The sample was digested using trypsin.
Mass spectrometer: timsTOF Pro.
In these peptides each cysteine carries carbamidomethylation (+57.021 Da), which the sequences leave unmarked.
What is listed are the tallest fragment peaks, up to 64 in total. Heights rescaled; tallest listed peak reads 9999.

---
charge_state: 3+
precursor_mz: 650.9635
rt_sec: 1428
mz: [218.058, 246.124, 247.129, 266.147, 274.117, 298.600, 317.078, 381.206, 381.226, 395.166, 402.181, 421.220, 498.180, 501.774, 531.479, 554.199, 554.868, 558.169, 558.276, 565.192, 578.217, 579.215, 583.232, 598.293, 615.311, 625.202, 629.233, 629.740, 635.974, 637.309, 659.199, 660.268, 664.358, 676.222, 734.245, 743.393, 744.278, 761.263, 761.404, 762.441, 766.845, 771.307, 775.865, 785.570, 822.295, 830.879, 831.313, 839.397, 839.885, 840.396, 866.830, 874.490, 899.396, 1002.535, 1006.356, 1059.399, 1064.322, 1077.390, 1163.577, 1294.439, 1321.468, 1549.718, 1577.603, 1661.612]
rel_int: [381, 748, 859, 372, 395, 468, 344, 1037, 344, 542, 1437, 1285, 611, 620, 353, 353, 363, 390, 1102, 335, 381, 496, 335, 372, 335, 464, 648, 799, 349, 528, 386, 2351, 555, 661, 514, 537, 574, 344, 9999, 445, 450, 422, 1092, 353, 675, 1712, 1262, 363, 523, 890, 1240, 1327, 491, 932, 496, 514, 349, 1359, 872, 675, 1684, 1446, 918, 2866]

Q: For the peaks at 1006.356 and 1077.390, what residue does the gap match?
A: The spacing comes out at 71.034. That corresponds to alanine (A), residue mass 71.037.

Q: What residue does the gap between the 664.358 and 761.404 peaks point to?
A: Difference 97.046, in line with proline (P) (residue mass 97.053).

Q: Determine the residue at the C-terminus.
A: Lysine (K).

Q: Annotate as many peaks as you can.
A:
mz,ion
664.358,y6+
761.404,y7+
381.206,y7++
874.490,y8+
1002.535,y10+
501.774,y10++
1549.718,y14+
839.397,y15++
274.117,b2+
402.181,b3+
660.268,b5+
1006.356,b8+
1077.390,b9+
743.393,y7-H2O+
637.309,y12-H2O++
766.845,y14-NH3++
830.879,y15-NH3++
771.307,b6-H2O+
1059.399,b9-H2O+
246.124,a2+
218.058,internal CG
421.220,internal PSVH
558.276,internal PSVHH

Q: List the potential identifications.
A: CIQEEECGALPSVHHGK
Chance of being right: 0.99

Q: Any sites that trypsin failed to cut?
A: Missed cleavages: none.

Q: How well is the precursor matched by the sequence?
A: The m/z calculates to 650.9647, so the error is -1.9 ppm.